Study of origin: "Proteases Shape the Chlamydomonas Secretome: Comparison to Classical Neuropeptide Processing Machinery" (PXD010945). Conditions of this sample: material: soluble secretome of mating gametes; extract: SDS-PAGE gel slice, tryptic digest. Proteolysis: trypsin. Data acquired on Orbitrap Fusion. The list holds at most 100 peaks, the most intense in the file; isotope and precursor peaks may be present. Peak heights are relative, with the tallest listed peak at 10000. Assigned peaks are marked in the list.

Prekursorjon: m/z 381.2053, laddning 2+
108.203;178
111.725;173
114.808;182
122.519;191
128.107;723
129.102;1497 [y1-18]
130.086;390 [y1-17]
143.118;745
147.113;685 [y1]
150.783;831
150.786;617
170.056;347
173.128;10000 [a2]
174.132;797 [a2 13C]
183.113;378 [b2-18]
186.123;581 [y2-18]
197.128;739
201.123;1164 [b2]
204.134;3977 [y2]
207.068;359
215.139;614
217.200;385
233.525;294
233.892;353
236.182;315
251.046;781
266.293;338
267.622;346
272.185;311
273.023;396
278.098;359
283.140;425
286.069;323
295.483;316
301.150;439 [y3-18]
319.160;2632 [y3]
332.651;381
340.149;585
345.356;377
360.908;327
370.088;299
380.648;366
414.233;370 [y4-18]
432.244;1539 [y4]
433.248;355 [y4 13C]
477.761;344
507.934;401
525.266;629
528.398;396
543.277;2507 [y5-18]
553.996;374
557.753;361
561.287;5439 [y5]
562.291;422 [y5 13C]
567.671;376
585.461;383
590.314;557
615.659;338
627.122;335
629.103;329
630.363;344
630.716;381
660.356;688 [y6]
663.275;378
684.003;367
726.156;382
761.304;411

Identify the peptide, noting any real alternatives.
TVELDGK
Conf.: very high, 99%

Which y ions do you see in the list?
y1, y2, y3, y4, y5 and y6.

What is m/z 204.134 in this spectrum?
Assignment for m/z 204.134: y2, i.e. the last 2 residues (GK), charge 1+.

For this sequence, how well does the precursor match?
Since the calculated m/z is 381.2056, the error works out to -0.8 ppm.

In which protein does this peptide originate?
GTP-binding protein YPTC1 (YPTC1, Q39571), residues 49 to 55.